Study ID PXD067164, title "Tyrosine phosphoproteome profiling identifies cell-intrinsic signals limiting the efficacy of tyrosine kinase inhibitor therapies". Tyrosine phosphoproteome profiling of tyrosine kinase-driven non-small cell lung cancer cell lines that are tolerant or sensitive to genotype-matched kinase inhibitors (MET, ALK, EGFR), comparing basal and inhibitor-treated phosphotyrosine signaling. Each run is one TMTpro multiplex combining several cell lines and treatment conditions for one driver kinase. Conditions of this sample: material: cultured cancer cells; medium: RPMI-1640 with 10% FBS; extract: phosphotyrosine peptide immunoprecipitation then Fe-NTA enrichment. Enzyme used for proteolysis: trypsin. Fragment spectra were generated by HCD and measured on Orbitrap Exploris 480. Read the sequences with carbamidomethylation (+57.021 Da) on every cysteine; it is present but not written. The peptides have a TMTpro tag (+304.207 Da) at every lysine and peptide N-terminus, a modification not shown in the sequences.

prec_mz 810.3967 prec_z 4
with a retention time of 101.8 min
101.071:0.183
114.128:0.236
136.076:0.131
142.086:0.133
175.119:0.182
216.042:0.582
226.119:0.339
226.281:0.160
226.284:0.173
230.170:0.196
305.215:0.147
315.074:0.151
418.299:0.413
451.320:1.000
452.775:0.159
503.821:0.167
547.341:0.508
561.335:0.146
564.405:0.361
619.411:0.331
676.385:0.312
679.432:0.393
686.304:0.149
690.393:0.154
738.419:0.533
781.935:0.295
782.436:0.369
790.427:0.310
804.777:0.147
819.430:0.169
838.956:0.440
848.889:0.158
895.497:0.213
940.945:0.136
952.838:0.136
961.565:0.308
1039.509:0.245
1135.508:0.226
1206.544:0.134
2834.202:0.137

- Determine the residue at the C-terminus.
  The residue is arginine (R).

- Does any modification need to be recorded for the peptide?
  Yes, phosphorylation on Y9.

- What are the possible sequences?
  LEENDDDAY(+79.97)LNSPWADNTALKR
Probability: 99%
Could also be: none found

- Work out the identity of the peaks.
  - 175.119: y1 +R
- 503.821: y6++
- 561.335: y7++ +D
- 738.419: y10++ +PWA
- 781.935: y11++ +S
- 838.956: y12++ +N
- 895.497: y13++ +L
- 418.299: b1 +L
- 547.341: b2 +E
- 676.385: b3 +E
- 790.427: b4 +N
- 1135.508: b7 +DDD
- 1206.544: b8 +A
- 136.076: Imm-Y
- 216.042: Imm-Y(ph)
- 305.215: intact tag
- 782.436: y11++ isotope